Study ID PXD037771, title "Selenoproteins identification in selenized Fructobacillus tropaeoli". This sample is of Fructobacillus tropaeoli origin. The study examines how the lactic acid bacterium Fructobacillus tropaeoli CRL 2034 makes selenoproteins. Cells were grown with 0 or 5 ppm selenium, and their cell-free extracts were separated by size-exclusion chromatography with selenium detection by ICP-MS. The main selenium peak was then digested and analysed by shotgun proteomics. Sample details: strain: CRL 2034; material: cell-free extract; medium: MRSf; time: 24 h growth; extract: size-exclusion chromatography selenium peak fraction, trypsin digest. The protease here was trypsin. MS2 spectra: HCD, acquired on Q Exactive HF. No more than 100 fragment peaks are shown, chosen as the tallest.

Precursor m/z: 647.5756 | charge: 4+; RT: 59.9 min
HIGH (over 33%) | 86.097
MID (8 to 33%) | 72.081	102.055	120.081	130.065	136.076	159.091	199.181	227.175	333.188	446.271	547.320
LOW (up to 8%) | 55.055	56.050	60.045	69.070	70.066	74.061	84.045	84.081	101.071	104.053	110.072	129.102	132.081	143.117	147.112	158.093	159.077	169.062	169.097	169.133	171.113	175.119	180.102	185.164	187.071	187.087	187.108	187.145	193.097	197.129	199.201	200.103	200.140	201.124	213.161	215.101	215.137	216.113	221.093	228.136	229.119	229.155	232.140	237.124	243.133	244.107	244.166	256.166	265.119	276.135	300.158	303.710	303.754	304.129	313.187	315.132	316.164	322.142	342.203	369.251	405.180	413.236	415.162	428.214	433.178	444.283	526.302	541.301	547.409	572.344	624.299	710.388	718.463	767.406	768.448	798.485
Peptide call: ILDAQLSEHQAEGWLEGYTLTGR, 0.99
Formula: C114H175N31O38; Bond coverage: 11 of 22; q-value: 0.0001; Protein match: Phosphoketolase (FTRO_0080320, A0A3F3H105); Residues: 475-497
Peak identities: {"y1": 175.119, "y2": 232.140, "y3": 333.188, "y4": 446.271, "y5": 547.320, "y6": 710.388, "y7": 767.406, "b2": 227.175, "b3": 342.203, "b4": 413.236, "b5": 541.301, "y1-NH3": 158.093, "y3-NH3": 316.164, "a2": 199.181, "int(TG)": 159.077, "int(DA)": 187.071, "int(TL-CO)": 187.145, "int(GY-CO)": 193.097, "int(TL-H2O)": 197.129, "int(AQ)": 200.103, "int(LS)": 201.124, "int(TL)": 215.137, "int(GW-CO)": 216.113, "int(GY)": 221.093, "int(LD)": 229.119, "int(YT-CO)": 237.124, "int(LE)": 243.133, "int(GW)": 244.107, "int(YT)": 265.119, "int(LDA)": 300.158, "int(GYT-H2O)": 304.129, "int(AQL)": 313.187, "int(DAQ)": 315.132, "int(GYT)": 322.142, "int(LDAQ)": 428.214, "S immonium": 60.045, "T immonium": 74.061, "E-H2O immonium": 84.045, "L/I immonium": 86.097, "Q immonium": 101.071, "E immonium": 102.055, "H immonium": 110.072, "Y immonium": 136.076, "W immonium": 159.091}